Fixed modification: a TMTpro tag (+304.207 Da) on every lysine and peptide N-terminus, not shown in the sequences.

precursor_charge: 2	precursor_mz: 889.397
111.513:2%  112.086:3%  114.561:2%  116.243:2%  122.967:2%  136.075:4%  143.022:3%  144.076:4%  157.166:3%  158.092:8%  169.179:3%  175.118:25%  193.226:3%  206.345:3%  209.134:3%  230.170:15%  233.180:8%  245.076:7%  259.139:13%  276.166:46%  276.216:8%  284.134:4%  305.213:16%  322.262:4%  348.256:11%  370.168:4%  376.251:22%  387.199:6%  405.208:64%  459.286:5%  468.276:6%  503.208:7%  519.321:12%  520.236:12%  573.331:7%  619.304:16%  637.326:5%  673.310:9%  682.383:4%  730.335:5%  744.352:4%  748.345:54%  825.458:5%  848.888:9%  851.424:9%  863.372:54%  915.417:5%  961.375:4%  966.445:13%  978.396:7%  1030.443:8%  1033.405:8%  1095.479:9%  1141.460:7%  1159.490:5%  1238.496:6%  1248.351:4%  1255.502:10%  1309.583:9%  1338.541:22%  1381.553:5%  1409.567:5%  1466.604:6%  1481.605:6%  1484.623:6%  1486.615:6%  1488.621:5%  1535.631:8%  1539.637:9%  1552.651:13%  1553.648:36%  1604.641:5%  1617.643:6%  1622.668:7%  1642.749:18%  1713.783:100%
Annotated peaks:
112.09 → imm R-NH3
136.08 → imm Y
158.09 → y1-NH3
175.12 → y1
245.08 → int DE
259.14 → y2-NH3
276.17 → y2
305.21 → tag ion
348.26 → a1
376.25 → b1
387.20 → y3-H2O
405.21 → y3
459.29 → b2-CH4SO
503.21 → y4-NH3
520.24 → y4
573.33 → b3-CH4SO
619.30 → y5
637.33 → b3
730.34 → y6-H2O
748.35 → y6
851.42 → b5-CH4SO
863.37 → y7
915.42 → b5
961.38 → y8-NH3
966.45 → b6-CH4SO
978.40 → y8
1030.44 → b6
1141.46 → y9
1159.49 → b7
1255.50 → y10
1309.58 → b9-CH4SO
1338.54 → y11-CH4SO
1484.62 → b10-H2O
Putative peptide: AM(ox)NYDDEVDETR, probability 99%
Mods: oxidation on M2; Intensity explained: 56%; Bond coverage: 11 of 11; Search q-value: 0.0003; Source protein: Titin (Ttn, A2ASS6); Taxon: Mus musculus

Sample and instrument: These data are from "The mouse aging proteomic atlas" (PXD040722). Derived from Mus musculus. Conditions of this sample: strain: C57BL/6J; genotype: wild type; mixed in run: ages 6, 15, 24 and 30 months. Cleaved with trypsin. The experiment used Orbitrap Fusion Lumos as its mass spectrometer.